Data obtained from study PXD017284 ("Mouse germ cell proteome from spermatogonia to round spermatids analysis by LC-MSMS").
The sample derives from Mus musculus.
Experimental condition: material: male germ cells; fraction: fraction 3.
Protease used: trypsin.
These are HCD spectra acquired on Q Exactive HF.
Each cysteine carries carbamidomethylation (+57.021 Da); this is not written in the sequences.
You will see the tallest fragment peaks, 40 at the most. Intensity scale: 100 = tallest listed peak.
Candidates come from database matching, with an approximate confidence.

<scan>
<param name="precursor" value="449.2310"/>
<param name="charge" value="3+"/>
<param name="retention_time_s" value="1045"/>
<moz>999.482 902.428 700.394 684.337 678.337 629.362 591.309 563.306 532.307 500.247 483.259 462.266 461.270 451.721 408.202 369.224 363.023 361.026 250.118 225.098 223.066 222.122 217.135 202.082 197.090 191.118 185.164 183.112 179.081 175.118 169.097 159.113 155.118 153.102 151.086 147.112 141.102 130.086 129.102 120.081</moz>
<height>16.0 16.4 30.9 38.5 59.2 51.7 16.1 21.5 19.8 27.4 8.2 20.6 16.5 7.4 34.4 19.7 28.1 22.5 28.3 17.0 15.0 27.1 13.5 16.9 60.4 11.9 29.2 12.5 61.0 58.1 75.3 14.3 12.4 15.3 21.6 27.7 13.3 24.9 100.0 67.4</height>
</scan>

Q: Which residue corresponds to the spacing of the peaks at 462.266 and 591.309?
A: Between the peaks lies a gap of 129.043, matching glutamate (E), for which the residue mass is 129.043.

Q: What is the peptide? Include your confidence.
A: KAFPSHSESSIR
Posterior probability: 99%

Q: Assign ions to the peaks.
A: [(175.12, "y1 +R"), (462.27, "y4 +SSI"), (591.31, "y5 +E"), (678.34, "y6 +S"), (408.20, "y7++ +H"), (902.43, "y8 +S"), (451.72, "y8++"), (999.48, "y9 +P"), (500.25, "y9++"), (183.11, "b2-NH3"), (120.08, "imm. F")]

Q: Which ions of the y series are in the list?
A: y1, y4, y5, y6, y7, y8 and y9.

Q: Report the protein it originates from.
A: Transcription initiation factor TFIID subunit 1 (Taf1, Q80UV9), residues 853 to 864.